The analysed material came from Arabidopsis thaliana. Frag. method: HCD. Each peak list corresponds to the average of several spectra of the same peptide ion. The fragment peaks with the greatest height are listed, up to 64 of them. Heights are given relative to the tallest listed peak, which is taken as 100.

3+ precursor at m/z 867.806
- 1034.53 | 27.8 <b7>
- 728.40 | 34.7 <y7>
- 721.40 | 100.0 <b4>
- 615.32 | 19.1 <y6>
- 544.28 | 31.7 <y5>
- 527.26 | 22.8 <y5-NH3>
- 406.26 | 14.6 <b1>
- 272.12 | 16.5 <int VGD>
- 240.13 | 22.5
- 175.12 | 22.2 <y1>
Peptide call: [iTRAQ8plex]-TSLDPSEVGDIVVGTVIAPGSQR, probable
Bond coverage: 7 of 22; Protein: 3-ketoacyl-CoA thiolase 5, peroxisomal (KAT5, Q570C8); Position in protein: 89-111; Protein's organism: Arabidopsis thaliana; Order not shown by the fragments: S2-D4, P5-E7, V8-V16, P19-Q22